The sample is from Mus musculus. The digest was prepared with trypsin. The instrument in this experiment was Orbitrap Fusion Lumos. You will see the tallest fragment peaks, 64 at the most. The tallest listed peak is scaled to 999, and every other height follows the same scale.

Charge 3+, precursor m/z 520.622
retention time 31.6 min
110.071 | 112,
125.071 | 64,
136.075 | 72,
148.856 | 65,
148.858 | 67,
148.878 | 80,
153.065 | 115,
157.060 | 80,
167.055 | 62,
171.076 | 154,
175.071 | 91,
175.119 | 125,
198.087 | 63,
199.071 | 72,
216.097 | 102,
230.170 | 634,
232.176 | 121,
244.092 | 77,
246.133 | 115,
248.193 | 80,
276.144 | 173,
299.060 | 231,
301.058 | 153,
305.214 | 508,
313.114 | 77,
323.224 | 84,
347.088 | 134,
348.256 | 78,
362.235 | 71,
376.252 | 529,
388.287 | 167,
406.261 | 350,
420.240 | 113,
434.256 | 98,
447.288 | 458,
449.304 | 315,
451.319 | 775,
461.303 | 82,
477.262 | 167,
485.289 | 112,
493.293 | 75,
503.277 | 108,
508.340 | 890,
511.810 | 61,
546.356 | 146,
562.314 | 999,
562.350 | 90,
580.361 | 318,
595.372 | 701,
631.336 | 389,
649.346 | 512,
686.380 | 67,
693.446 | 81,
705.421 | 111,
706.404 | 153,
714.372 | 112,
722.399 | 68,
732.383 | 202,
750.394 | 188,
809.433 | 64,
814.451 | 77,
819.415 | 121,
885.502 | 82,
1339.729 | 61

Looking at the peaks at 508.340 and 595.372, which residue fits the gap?
Gap: 87.032 | Match: serine (S) | Residue mass: 87.032

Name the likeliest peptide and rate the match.
[TMTpro]-AADSTSQSGK[TMTpro] - 99%

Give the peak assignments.
mz,ion
451.319,y1
508.340,y2
595.372,y3
376.252,b1
447.288,b2
562.314,b3
649.346,b4
750.394,b5
705.421,y4-H2O
706.404,y4-NH3
631.336,b4-H2O
732.383,b5-H2O
819.415,b6-H2O
348.256,a1
722.399,a5
198.087,int SQ-H2O
216.097,int SQ
305.214,cleaved tag

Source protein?
Activating transcription factor 7-interacting protein 1 (Atf7ip, Q7TT18), residues 984 to 993.

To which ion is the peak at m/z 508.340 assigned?
m/z 508.340 = y2; the last 2 residues (GK), charge 1+.

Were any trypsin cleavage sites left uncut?
No site was missed.

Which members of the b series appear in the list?
b1, b2, b3, b4 and b5.